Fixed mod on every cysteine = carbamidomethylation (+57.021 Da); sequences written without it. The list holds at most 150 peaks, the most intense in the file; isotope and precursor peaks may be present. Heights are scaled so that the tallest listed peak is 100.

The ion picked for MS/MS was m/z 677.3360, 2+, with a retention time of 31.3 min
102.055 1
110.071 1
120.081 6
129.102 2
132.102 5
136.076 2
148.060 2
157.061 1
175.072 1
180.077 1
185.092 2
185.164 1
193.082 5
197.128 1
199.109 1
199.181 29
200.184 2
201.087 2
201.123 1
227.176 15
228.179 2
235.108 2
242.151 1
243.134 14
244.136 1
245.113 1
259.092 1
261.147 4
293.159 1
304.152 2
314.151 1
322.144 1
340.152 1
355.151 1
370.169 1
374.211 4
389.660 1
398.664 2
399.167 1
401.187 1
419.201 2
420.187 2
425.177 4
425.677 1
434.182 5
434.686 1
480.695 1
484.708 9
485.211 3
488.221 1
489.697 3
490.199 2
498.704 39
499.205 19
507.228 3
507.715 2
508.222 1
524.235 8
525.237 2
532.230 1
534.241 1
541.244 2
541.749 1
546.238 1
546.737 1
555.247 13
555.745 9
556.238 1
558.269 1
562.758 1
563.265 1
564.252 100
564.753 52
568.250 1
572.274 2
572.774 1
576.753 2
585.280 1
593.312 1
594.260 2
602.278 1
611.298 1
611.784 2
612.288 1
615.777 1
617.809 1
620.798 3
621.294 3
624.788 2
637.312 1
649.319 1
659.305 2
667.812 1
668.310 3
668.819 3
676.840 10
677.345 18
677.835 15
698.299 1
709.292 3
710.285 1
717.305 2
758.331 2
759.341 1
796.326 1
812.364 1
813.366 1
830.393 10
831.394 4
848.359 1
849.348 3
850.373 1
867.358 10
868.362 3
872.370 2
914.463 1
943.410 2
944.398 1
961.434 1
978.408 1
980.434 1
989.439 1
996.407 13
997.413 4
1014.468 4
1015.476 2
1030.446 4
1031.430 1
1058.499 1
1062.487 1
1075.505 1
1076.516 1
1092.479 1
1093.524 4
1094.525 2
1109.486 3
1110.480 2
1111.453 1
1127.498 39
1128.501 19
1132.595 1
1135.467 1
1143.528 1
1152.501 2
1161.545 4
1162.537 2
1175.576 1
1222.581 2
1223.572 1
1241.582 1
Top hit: LLPSANHSDSAEL
Reliability: 99%
Other contenders: none
Chemical formula: C57H92N16O22
Observed mass: 1352.657 Da
Stretches of unproven order: H7-S8, D9-A11
Matched peaks: 132.102 y1, 261.147 y2, 534.241 y5, 758.331 y7, 872.370 y8, 943.410 y9, 1030.446 y10, 1127.498 y11, 564.252 y11²⁺, 620.798 y12²⁺, 227.176 b2, 1093.524 b11, 1222.581 b12, 611.784 b12²⁺, 243.134 y2-H2O, 1109.486 y11-H2O, 555.247 y11-H2O²⁺, 1075.505 b11-H2O, 199.181 a2, 668.819 precursor-NH3²⁺, 185.092 internal-PS, 201.087 internal-AE, 370.169 internal-PSAN, 507.228 internal-PSANH, 594.260 internal-PSANHS, 102.055 imm. E, 110.071 imm. H, 200.184 a2 isotope, 228.179 b2 isotope, 244.136 y2-H2O isotope, 555.745 y11-H2O²⁺ isotope, 564.753 y11²⁺ isotope, 612.288 b12²⁺ isotope, 621.294 y12²⁺ isotope, 759.341 y7 isotope, 1076.516 b11-H2O isotope, 1094.525 b11 isotope, 1110.480 y11-H2O isotope, 1128.501 y11 isotope

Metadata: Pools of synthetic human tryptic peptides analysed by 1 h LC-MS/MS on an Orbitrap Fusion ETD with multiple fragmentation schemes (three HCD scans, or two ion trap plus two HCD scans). Recorded for this sample: run type: standard. For these spectra the fragmentation method was HCD. Source: synthetic peptides.